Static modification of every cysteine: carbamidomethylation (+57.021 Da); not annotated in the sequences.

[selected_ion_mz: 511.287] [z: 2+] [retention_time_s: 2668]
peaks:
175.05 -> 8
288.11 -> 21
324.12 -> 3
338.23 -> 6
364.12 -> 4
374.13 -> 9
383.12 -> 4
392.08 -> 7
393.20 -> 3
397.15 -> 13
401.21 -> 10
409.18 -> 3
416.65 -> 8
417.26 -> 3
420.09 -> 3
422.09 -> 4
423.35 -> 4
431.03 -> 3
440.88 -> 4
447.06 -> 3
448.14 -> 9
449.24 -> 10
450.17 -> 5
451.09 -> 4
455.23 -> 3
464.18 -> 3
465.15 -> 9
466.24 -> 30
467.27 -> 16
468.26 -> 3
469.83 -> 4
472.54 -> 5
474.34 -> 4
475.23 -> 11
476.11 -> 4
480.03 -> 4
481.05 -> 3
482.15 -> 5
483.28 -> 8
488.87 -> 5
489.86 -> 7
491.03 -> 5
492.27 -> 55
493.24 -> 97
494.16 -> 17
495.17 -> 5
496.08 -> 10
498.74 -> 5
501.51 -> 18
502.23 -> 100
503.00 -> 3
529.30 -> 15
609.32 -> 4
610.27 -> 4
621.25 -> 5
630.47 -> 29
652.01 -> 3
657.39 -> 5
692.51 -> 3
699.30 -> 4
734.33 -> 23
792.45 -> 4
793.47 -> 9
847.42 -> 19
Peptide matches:
1. (fo)-LSYTQLLR - 90%
Bond coverage: 6 of 7
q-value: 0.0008
Source protein: Plectin (PLEC, Q15149)
Protein positions: 3992-3999
Taxon: Homo sapiens
Order taken from the database: L1-S2
Peak identities:
175.05	y1
288.11	y2
401.21	y3
529.30	y4
630.47	y5
793.47	y6
397.15	y6++
392.08	b3
493.24	b4
621.25	b5
734.33	b6
847.42	b7
374.13	b3-H2O
475.23	b4-H2O
364.12	a3
465.15	a4
502.23	precursor-H2O++
476.11	b4-H2O M+1
494.16	b4 M+1

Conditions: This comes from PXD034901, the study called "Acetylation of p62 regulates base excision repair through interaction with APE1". Source organism: Homo sapiens. The sample: material: cells; genotype: Flag-p62 K264Q (acetylation-mimic) expression; treatment: pull-down bait Flag-p62-K264Q; extract: Flag-M2 affinity purification. Proteolysis was carried out with trypsin. Note that the data were acquired on LTQ Orbitrap Elite with CID fragmentation. Fragment masses are of low resolution, good to about 0.5 m/z.